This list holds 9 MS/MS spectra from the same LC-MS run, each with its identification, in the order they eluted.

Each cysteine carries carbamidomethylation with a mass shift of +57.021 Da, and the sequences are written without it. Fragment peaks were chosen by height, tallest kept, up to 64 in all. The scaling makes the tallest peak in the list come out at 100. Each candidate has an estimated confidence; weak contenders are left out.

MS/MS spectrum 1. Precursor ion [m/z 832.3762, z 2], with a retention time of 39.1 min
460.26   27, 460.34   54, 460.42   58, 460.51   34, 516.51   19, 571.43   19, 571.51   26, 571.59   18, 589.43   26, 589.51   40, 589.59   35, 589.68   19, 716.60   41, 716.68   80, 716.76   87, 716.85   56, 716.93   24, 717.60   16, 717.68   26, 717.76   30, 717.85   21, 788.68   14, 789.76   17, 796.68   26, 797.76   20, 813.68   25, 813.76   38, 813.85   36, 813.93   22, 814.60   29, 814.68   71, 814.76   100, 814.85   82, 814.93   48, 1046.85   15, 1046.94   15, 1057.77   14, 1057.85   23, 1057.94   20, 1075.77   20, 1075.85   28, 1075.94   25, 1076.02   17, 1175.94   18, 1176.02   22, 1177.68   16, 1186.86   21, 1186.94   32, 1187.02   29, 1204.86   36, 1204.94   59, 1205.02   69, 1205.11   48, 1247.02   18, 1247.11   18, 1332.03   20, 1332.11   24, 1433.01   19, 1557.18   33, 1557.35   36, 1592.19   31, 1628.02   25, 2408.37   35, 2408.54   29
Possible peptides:
1. AM[Oxidation]QAAEQETVEPDTK 90%
Fragment annotation:
* 460.42 = y4
* 589.51 = y5
* 789.76 = y7
* 1046.85 = y9
* 1176.02 = y10
* 1247.02 = y11
* 1075.85 = b10
* 1204.94 = b11
* 571.51 = y5-H2O
* 1057.85 = b10-H2O
* 1186.86 = b11-H2O

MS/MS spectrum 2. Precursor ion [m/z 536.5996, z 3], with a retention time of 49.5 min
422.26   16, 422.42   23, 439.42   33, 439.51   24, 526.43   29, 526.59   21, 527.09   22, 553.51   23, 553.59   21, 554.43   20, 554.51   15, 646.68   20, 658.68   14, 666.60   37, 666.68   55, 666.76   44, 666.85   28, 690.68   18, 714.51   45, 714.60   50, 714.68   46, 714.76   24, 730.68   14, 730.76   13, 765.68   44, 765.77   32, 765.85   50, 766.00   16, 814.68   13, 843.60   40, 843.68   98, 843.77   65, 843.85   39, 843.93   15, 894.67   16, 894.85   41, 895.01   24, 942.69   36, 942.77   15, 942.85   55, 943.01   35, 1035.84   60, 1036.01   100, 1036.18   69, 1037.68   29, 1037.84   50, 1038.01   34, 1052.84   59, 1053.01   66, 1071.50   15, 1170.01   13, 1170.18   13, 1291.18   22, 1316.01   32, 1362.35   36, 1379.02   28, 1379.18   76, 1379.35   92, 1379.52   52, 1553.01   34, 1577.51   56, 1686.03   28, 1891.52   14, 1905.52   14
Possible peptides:
1. KGNGPVLVECDTYR 90%
Fragment annotation:
* 439.42 = y3
* 714.60 = y5
* 843.68 = y6
* 942.85 = y7
* 553.51 = b6
* 666.68 = b7
* 765.85 = b8
* 894.85 = b9
* 1170.01 = b11
* 422.42 = y6^2+ or y3-NH3

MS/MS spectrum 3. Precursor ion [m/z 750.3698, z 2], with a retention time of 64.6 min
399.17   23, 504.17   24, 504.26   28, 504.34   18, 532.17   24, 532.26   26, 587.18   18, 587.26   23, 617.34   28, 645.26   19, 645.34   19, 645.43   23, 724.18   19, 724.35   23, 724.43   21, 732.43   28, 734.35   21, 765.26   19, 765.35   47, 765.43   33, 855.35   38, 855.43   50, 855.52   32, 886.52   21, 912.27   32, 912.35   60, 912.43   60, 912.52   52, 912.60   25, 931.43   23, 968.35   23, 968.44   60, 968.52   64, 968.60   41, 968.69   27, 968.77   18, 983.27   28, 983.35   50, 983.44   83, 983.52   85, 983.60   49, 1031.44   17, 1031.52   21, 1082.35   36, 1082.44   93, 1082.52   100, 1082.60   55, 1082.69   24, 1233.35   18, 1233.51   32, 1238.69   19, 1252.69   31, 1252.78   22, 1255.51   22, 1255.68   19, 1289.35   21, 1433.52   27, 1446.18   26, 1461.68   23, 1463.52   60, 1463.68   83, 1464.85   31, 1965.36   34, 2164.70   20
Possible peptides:
1. INQEEQIINGIND 90%
Fragment annotation:
* 532.26 = y5
* 645.43 = y6
* 886.52 = y8
* 855.43 = b7
* 968.52 = b8
* 1082.52 = b9
* 1252.69 = b11
* 1255.51 = y11-NH3
* 724.35 = b6-H2O

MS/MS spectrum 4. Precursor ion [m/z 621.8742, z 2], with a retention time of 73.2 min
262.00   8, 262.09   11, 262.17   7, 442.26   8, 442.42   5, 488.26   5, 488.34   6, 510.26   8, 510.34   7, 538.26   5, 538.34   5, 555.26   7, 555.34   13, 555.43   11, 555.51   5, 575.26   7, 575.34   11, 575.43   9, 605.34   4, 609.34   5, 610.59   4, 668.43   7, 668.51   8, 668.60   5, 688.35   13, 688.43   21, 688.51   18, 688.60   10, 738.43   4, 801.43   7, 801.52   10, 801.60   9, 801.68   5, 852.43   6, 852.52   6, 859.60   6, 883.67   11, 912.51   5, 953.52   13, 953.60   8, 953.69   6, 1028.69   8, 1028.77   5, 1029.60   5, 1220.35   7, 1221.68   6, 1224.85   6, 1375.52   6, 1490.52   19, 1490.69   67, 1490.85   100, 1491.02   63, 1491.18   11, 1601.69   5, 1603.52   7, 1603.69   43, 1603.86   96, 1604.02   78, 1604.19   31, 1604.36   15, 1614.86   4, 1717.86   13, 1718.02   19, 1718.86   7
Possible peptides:
1. ITNLIISNLNK 90%
Fragment annotation:
* 488.34 = y4
* 575.34 = y5
* 688.43 = y6
* 801.52 = y7
* 1028.69 = y9
* 442.26 = b4
* 555.34 = b5
* 668.51 = b6
* 538.34 = b5-NH3
* 738.43 = b7-NH3
* 852.43 = b8-NH3

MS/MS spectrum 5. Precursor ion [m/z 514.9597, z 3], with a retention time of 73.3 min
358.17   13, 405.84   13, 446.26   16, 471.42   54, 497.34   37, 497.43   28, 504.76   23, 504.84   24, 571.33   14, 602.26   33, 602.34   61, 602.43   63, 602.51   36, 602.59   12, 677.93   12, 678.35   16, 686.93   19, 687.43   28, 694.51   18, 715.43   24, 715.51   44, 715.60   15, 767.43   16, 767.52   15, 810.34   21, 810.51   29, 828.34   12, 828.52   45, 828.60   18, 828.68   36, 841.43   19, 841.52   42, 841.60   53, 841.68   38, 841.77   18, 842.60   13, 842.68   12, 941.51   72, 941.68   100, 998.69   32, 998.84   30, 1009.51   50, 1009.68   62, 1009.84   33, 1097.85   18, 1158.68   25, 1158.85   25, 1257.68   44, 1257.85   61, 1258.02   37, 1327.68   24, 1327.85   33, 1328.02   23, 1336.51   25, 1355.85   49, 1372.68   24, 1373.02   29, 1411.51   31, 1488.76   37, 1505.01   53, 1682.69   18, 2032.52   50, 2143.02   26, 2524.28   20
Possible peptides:
1. FRPNVTILGVSPDK 90%
Fragment annotation:
* 446.26 = y4
* 602.43 = y6
* 941.68 = b8
* 471.42 = b8^2+
* 998.69 = b9
* 1097.85 = b10
* 497.34 = b4-H2O
* 687.43 = a6
* 358.17 = y7^2+ or b6^2+
* 405.84 = b7-H2O^2+ or y8-H2O^2+
* 715.43 = y7 or b6
* 810.51 = b7-H2O or y8-H2O
* 828.34 = y8 or b7

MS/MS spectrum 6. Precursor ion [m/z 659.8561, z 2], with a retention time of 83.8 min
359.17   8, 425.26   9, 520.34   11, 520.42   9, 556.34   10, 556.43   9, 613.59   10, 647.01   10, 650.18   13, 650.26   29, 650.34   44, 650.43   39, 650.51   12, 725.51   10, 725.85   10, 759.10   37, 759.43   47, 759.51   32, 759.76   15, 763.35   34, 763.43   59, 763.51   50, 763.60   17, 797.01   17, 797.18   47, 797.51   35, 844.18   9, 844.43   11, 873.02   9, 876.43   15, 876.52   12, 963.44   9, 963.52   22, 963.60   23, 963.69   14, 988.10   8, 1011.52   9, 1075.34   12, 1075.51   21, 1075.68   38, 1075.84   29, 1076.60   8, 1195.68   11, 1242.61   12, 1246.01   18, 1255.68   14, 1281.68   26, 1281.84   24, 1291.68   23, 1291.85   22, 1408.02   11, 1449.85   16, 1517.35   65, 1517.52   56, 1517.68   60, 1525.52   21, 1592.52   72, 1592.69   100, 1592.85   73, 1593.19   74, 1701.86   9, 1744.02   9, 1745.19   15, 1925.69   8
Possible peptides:
1. ELISLIDTQMR 90%
Fragment annotation:
* 650.34 = y5
* 763.43 = y6
* 876.43 = y7
* 963.60 = y8
* 556.34 = b5
* 425.26 = b4-H2O

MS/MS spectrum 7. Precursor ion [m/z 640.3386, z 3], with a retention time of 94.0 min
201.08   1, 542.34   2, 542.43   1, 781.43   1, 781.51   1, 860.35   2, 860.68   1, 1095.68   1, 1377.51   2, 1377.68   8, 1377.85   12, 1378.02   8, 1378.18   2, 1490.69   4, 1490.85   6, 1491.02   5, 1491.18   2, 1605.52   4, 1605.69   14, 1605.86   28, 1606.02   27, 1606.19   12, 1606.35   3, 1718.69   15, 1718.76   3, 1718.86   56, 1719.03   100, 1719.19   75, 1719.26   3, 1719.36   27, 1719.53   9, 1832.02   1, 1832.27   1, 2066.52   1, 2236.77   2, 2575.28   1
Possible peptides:
1. SLLDIPEYVEIEENKK 90%
Fragment annotation:
* 1377.85 = y11
* 1490.85 = y12
* 1605.86 = y13
* 1719.03 = y14
* 1832.02 = y15
* 542.34 = b5

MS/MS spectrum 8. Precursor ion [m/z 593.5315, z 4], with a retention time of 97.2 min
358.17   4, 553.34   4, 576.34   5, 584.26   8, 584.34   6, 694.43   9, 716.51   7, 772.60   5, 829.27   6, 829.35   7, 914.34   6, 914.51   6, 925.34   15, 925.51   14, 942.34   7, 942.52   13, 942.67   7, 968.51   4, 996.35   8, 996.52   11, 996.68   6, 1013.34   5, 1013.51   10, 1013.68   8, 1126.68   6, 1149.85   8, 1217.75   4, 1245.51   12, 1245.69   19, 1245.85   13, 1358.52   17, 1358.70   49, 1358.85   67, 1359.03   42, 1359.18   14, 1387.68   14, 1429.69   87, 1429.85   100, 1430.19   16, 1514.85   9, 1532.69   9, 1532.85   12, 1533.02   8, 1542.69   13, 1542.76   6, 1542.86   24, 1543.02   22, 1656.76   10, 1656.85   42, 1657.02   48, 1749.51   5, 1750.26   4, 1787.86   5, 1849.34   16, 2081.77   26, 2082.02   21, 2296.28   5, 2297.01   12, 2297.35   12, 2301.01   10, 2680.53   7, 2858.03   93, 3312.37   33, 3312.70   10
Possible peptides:
1. YHDPAMNLAIEEYLTYHYK 90%
Fragment annotation:
* 1245.69 = y9
* 1358.85 = y10
* 1429.85 = y11
* 1542.86 = y12
* 1657.02 = y13
* 553.34 = y13^3+
* 1787.86 = y14
* 584.26 = b5
* 358.17 = b6^2+
* 942.52 = b8
* 1013.51 = b9
* 1126.68 = b10
* 694.43 = y5-NH3
* 925.34 = b8-NH3
* 996.52 = b9-NH3
* 914.51 = a8

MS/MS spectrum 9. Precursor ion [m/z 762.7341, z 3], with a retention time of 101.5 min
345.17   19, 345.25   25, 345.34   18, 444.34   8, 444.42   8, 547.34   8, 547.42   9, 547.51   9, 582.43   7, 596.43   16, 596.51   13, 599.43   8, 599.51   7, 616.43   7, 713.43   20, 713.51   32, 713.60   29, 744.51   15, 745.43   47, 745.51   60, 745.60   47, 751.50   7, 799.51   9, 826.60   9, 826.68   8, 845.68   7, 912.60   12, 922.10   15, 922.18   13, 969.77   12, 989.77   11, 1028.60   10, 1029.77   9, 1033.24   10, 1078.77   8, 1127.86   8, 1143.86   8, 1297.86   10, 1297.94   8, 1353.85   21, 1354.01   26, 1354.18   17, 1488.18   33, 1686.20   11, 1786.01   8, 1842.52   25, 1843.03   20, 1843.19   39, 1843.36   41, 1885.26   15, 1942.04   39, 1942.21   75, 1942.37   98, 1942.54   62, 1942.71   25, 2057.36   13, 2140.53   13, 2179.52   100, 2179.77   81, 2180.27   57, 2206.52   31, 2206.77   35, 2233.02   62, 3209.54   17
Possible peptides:
1. EEENLAILNAYLNNQIVPTK 85%
2. anything else 15%
Fragment annotation:
* 345.25 = y3
* 444.34 = y4
* 1488.18 = y13
* 912.60 = b8
* 1843.36 = b16
* 922.10 = b16^2+
* 1942.37 = b17
* 744.51 = b13^2+ or y13^2+
* 799.51 = b7 or y7
* 2140.53 = b19 or y19-NH3

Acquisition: The study's record names Mycoplasmoides genitalium G37 and Mycoplasma mycoides subsp. capri str. GM12. The sample: strain: JCVI-Syn3A; material: membrane-enriched cell fraction; genotype: synthetic minimal genome; medium: SP4 medium with 3 mg/mL maltose; time: stationary phase; extract: trypsin/Lys-C digest, C18 cleanup. For digestion, trypsin was used. The spectra were recorded on LTQ Orbitrap Velos Pro. The fragment scans are low resolution (about ±0.5 m/z).